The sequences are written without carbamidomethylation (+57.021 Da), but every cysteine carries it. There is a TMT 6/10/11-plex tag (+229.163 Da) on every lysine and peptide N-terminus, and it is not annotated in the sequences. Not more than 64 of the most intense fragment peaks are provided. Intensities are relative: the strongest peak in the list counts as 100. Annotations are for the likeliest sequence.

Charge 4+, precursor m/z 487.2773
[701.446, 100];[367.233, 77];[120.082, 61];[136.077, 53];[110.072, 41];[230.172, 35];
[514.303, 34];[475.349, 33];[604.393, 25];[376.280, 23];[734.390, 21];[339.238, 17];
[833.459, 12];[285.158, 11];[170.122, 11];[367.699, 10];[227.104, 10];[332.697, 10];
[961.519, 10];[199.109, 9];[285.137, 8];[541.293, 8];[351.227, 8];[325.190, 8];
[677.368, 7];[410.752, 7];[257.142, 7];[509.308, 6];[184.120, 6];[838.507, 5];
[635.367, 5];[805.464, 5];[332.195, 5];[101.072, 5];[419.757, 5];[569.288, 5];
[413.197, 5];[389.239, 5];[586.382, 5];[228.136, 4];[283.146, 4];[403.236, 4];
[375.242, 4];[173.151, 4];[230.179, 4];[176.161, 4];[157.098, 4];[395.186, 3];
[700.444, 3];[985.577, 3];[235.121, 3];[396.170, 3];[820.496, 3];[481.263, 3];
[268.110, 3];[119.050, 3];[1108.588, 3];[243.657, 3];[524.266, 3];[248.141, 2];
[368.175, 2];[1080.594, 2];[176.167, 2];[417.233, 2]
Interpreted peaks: imm. Q = 101.07 | imm. H = 110.07 | imm. F = 120.08 | imm. Y = 136.08 | int. GV = 157.10 | b1²⁺ = 184.12 | int. PE-CO = 199.11 | int. PE = 227.10 | int. VQ = 228.14 | intact tag = 230.17 | int. HP = 235.12 | int. FH-CO = 257.14 | int. FH = 285.14 | int. GVQ = 285.16 | a1 = 339.24 | y4²⁺ = 351.23 | b1 = 367.23 | b4²⁺ = 367.70 | y1 = 376.28 | y5-H2O²⁺ = 410.75 | int. QFH = 413.20 | b5²⁺ = 417.23 | y5²⁺ = 419.76 | y2 = 475.35 | b6²⁺ = 481.26 | b2 = 514.30 | y3-H2O = 586.38 | y3 = 604.39 | y9²⁺ = 635.37 | b3 = 677.37 | y4 = 701.45 | b4 = 734.39 | a5 = 805.46 | y5-H2O = 820.50 | b5 = 833.46 | y5 = 838.51 | b6 = 961.52 | y6 = 985.58 | a7 = 1080.59 | b7 = 1108.59
Interpretation: HFYGVQFHPEVK (prob. 99%)
Bond coverage: 11 of 11
Source protein: GMP synthase [glutamine-hydrolyzing] (guaA, B8FNW7)
Protein positions: 162-173
Protein's organism: Desulfitobacterium hafniense

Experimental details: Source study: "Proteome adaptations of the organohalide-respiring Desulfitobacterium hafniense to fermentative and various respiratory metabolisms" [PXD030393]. Organism: Desulfitobacterium hafniense DCB-2. Sample conditions: strain: DCB-2; material: cells; extract: OFF-Gel peptide fraction; fraction: 09. The digestion used trypsin. The spectra come from Orbitrap Fusion Lumos, and fragmentation was by HCD.